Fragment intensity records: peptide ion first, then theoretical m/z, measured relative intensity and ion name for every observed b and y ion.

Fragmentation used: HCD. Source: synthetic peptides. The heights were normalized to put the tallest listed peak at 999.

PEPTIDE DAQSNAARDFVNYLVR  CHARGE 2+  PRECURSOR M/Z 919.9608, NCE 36
175.119	825	y1+
187.071	217	b2+
274.187	87	y2+
315.130	174	b3+
387.271	43	y3+
402.162	87	b4+
550.335	87	y4+
587.242	87	b6+
664.378	87	y5+
726.829	43	b13++
762.900	43	y13++
814.380	87	b8+
862.447	999	y15++
910.515	478	y7+
929.407	261	b9+
1025.542	261	y8+
1076.476	174	b10+
1289.587	174	b12+

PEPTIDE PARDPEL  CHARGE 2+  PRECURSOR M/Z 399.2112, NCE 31
132.102	330	y1+
169.097	60	b2+
220.616	779	b4++
269.143	130	b5++
325.198	140	b3+
333.664	240	b6++
358.197	130	y3+
440.225	999	b4+
537.278	210	b5+
629.325	140	y5+
666.321	699	b6+
700.362	539	y6+

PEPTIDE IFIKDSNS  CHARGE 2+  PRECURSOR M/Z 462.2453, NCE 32
106.050	220	y1+
220.093	30	y2+
261.160	490	b2+
352.703	10	b6++
374.244	20	b3+
422.152	50	y4+
550.247	579	y5+
617.366	50	b5+
663.331	999	y6+
704.398	60	b6+
810.399	490	y7+
818.441	40	b7+

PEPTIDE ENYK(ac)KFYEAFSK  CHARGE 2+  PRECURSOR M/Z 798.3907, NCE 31
147.113	350	y1+
234.145	999	y2+
244.093	490	b2+
381.213	480	y3+
407.156	180	b3+
452.250	529	y4+
510.263	30	y8++
572.769	40	b8++
577.262	150	b4+
581.293	290	y5+
595.316	260	y9++
608.288	40	b9++
676.848	400	y10++
705.357	30	b5+
733.869	220	y11++
744.356	460	y6+
852.425	180	b6+
891.425	959	y7+
1015.488	80	b7+
1019.520	879	y8+
1144.531	70	b8+
1189.625	360	y9+
1215.568	110	b9+
1352.688	160	y10+
1362.636	50	b10+
1449.668	30	b11+

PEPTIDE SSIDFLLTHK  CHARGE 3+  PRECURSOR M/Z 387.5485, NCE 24
147.113	100	y1+
175.071	430	b2+
249.655	100	y4++
284.172	320	y2+
288.155	30	b3+
306.197	60	y5++
379.732	270	y6++
385.219	639	y3+
403.182	210	b4+
437.245	490	y7++
493.787	609	y8++
498.303	999	y4+
537.303	310	y9++
550.251	130	b5+
611.388	509	y5+
663.335	20	b6+
758.456	500	y6+
873.483	949	y7+

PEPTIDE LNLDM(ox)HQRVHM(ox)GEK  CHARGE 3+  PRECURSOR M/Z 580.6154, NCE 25
147.113	60	y1+
228.134	400	b2+
341.218	40	b3+
436.724	20	y7++
456.245	40	b4+
500.753	80	y8++
562.287	40	b9++
569.283	80	y9++
630.817	20	b10++
642.800	140	y10++
700.314	400	y11++
704.335	20	b11++
756.856	999	y12++
797.367	100	b13++
813.877	519	y13++

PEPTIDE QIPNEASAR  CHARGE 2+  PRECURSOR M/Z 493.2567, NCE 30
175.119	20	y1+
242.150	90	b2+
333.188	30	y3+
372.685	410	y7++
404.225	60	y4+
533.268	60	y5+
647.311	90	y6+
744.363	999	y7+

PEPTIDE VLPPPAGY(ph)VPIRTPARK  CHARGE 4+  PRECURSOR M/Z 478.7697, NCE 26
147.113	20	y1+
213.160	130	b2+
310.213	20	b3+
313.535	70	y8+++
407.265	120	b4+
446.574	50	y11+++
469.798	450	y8++
471.304	10	y4+
502.604	190	y13+++
504.318	40	b5+
519.333	40	y9++
534.955	410	y14+++
567.306	999	y15+++
640.847	50	y10++
669.358	260	y11++
704.877	140	y12++
753.403	190	y13++
801.929	70	y14++

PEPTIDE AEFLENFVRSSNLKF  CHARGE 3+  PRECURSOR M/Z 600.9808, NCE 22
166.086	60	y1+
201.087	320	b2+
261.158	20	y4++
294.181	10	y2+
348.155	100	b3+
426.240	20	y7++
461.239	20	b4+
475.775	10	y8++
549.309	20	y9++
606.330	80	y10++
670.852	300	y11++
695.372	10	y6+
727.394	340	y12++
800.928	999	y13++
818.428	20	b14++
865.449	30	y14++

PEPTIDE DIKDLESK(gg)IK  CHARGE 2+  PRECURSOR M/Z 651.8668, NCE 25
147.113	100	y1+
229.118	50	b2+
260.197	50	y2+
357.213	40	b3+
472.240	140	b4+
502.335	30	y3+
537.811	999	y8++
585.324	80	b5+
589.367	180	y4+
594.353	789	y9++
714.367	100	b6+
718.409	180	y5+
831.493	160	y6+
946.520	609	y7+
1043.537	40	b8+
1074.615	170	y8+
1156.621	100	b9+

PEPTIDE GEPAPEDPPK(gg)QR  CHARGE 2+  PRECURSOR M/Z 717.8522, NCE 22
187.071	20	b2+
284.124	50	b3+
355.161	150	b4+
540.775	519	y8++
581.257	10	b6+
624.820	999	y10++
696.284	150	b7+
739.421	430	y5+
854.448	30	y6+
983.490	10	y7+
1080.543	330	y8+
1151.580	20	y9+
1248.633	20	y10+

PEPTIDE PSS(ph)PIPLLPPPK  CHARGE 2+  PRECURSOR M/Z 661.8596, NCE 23
147.113	40	y1+
185.092	50	b2+
244.166	40	y2+
341.218	120	y3+
352.090	480	b3+
381.250	20	y7++
438.271	999	y4+
551.355	50	y5+
562.227	390	b5+
569.817	20	y10++
761.492	579	y7+
772.364	70	b7+
885.448	460	b8+
971.629	480	y9+
982.501	60	b9+
1138.627	40	y10+
1225.659	30	y11+

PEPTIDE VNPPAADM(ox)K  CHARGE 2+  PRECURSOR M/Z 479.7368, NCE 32
147.113	20	y1+
214.119	310	b2+
294.148	220	y2+
324.655	220	y6++
373.181	999	y7++
409.175	20	y3+
480.212	30	y4+
551.249	70	y5+
648.302	370	y6+
745.355	509	y7+